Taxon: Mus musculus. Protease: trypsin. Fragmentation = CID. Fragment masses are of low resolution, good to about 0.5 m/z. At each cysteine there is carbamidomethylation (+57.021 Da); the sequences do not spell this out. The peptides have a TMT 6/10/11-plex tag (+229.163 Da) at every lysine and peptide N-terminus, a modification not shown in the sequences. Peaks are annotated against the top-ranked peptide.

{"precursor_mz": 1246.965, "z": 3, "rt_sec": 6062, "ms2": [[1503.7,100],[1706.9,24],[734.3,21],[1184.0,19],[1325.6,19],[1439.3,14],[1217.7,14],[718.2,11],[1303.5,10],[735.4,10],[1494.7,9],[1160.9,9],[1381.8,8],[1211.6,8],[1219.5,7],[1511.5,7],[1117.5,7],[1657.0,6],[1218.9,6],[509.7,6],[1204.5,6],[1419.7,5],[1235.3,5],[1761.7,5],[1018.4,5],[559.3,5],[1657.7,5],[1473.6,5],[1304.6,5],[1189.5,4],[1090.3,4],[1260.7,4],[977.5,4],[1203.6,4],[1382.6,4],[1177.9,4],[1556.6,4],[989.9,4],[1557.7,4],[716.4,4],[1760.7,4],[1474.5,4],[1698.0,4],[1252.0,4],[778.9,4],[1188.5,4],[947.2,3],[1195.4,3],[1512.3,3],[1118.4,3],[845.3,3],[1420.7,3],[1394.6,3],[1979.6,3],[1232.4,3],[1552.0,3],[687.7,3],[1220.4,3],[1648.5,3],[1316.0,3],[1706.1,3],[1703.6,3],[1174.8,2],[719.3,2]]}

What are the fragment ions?
| m/z | ion |
|---|---|
| 716.4 | y7-H2O |
| 718.2 | b6 |
| 719.3 | b6 isotope |
| 734.3 | y7 |
| 735.4 | y7 isotope |
| 845.3 | y8-H2O |
| 947.2 | b8 |
| 977.5 | y9 |
| 989.9 | b18 2+ |
| 1018.4 | b9 |
| 1117.5 | b10 |
| 1118.4 | b10 isotope |
| 1160.9 | b21 2+ |
| 1184.0 | b32 3+ |
| 1188.5 | b11 |
| 1211.6 | b33-NH3 3+ or b33-H2O 3+ |
| 1219.5 | y11 |
| 1220.4 | y11 isotope |
| 1260.7 | b23 2+ |
| 1303.5 | b12 |
| 1304.6 | b12 isotope |
| 1316.0 | b24-H2O 2+ |
| 1325.6 | b24 2+ |
| 1381.8 | b25 2+ |
| 1419.7 | y13 |
| 1420.7 | y13 isotope |
| 1473.6 | b14 |
| 1474.5 | b14 isotope |
| 1494.7 | b27-NH3 2+ or b27-H2O 2+ |
| 1503.7 | b27 2+ |
| 1760.7 | y16 |
| 1761.7 | y16 isotope |

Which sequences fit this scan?
  SGSAADTQAVADAVTYQLGFHSIELNEPPLVHTA, 99%

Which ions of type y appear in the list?
y7, y9, y11, y13 and y16.

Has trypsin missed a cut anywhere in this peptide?
No.